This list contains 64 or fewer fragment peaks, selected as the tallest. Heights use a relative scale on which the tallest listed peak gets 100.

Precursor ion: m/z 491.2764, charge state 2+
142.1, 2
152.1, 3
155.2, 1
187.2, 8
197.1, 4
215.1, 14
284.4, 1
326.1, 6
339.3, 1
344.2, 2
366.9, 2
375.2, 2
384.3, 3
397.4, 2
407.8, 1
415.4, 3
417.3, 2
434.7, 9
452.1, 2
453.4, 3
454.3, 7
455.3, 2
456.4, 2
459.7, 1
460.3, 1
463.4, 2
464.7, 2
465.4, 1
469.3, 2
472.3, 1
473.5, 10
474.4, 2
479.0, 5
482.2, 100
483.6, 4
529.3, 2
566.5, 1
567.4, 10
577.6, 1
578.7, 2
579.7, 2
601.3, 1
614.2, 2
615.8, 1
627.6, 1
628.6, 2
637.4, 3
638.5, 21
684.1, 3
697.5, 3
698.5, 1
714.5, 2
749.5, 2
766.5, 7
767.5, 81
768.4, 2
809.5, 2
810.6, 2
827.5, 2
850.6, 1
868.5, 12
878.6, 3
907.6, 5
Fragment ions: 453.4 = y4; 567.4 = y5; 638.5 = y6; 767.5 = y7; 384.3 = y7 2+; 868.5 = y8; 434.7 = y8 2+; 215.1 = b2; 415.4 = b4; 749.5 = y7-H2O; 197.1 = b2-H2O; 326.1 = b3-H2O; 397.4 = b4-H2O; 697.5 = b7-NH3; 810.6 = b8-NH3; 187.2 = a2; 482.2 = prec-H2O 2+; 698.5 = b7-NH3 isotope; 768.4 = y7 isotope
Likeliest peptide: LTEANNALK[Label:13C(6)15N(2)]
Chance of being right: 0.99
Runners-up: none close
Chemical formula: C35[13C]6H72N10[15N]2O15
Theoretical neutral mass: 980.5382 Da
Intensity explained: 74%
Organism: Staphylococcus aureus
Precursor neutral mass: 980.538 Da
Residues the ladder does not order: N6-K9

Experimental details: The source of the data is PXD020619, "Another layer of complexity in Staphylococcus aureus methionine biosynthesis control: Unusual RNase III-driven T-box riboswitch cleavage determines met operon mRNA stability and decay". Material from Staphylococcus aureus subsp. aureus str. Newman was analysed. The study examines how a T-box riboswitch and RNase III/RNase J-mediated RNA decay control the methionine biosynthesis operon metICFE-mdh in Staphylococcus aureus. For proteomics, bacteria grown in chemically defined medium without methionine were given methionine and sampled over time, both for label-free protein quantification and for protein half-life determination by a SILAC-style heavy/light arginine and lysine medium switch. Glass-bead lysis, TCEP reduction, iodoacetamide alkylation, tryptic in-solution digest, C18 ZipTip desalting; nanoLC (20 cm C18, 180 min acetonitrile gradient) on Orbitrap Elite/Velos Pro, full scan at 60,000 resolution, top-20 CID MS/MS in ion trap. Digested with trypsin. Peptides were fragmented with CID. Fragment m/z values are accurate only to about 0.5.